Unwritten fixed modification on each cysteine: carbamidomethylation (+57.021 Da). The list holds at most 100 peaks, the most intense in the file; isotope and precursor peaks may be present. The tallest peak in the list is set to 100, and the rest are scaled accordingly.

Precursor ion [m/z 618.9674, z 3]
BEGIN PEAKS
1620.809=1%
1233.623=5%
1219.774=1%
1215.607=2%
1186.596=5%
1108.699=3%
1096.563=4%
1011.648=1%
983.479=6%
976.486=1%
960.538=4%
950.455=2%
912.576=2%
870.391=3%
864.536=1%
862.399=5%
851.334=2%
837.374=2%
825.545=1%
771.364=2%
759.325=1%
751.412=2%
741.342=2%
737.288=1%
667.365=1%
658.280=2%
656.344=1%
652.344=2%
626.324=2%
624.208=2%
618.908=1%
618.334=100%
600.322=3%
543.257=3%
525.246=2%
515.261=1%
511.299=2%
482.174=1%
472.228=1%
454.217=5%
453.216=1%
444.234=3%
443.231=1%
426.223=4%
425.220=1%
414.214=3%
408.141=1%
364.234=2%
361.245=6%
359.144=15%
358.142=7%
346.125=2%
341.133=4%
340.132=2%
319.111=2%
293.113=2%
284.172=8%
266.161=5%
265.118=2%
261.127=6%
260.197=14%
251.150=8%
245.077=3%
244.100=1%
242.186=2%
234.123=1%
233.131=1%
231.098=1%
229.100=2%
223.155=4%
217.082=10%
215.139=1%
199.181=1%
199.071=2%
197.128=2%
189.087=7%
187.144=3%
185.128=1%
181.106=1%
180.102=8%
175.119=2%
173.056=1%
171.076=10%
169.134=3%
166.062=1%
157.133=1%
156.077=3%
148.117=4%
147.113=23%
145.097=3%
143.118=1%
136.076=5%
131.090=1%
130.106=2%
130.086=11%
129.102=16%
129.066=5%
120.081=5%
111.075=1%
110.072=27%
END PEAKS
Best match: TDEYLHLLEDDNIHK
Confidence: very strong, 99%
PTMs: none
Error: +0.4 ppm
Share of listed intensity explained: 34%
Cleavages seen: 10 of 14
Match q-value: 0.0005
Order taken from the database: T1-D2, Y4-L5, E9-D10, N12-I13
Fragment matches: 110.072 Imm-H, 147.113 y(1), 129.102 y(1)-H2O, 130.086 y(1)-NH3, 217.082 b(2), 284.172 y(2), 189.087 a(2), 983.479 y(8), 136.076 Imm-Y, 266.161 y(2)-H2O, 1233.623 y(10), 1096.563 y(9), 148.117 y(1) 13C, 414.214 internal YLH, 870.391 y(7), 543.257 internal EYLH, 1215.607 y(10)-H2O, 130.106 y(1)-H2O 13C, 364.234 internal LHL, 199.071 b(2)-H2O, 346.125 b(3), 511.299 y(4), 626.324 y(5), 131.090 y(1)-NH3 13C, 408.141 internal DEY, 111.075 Imm-H 13C, 1620.809 y(13)-H2O, 759.325 b(6)

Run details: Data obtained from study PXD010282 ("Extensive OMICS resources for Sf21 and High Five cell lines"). Species listed for the study: Spodoptera frugiperda and Trichoplusia ni. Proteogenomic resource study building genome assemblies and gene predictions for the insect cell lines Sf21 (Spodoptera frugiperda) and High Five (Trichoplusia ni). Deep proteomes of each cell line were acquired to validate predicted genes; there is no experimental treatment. Proteins were cut into peptides with trypsin. Note that fragments of known charge are reported as if singly charged.